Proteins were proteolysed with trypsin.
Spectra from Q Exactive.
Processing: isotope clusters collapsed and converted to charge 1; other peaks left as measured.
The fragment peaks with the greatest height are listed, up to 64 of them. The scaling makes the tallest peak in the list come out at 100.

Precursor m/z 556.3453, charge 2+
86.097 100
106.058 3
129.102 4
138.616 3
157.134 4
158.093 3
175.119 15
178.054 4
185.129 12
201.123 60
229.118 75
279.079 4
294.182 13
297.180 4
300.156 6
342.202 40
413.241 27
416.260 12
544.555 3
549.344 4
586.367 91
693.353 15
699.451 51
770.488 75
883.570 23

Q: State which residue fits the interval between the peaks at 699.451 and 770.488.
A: Gap of 71.037 observed, consistent with residue mass 71.037 for alanine (A).

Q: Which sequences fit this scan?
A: DLLALGILQR (0.99)

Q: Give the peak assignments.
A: imm(L/I) 86.097; y5 586.367; y7 770.488; b2 229.118; a2 201.123; y6 699.451; b3 342.202; b4 413.241; y8 883.570; y1 175.119; LA internal 185.129; y3 416.260; LA-CO internal 157.134; y1-NH3 158.093

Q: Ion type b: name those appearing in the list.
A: b2, b3 and b4.

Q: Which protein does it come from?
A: Uncharacterized protein (NEMVEDRAFT_v1g243534, A7S8C3), residues 298 to 307.

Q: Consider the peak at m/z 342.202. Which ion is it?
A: Identity of m/z 342.202: b3 - the first 3 residues (DLL), charge 1+.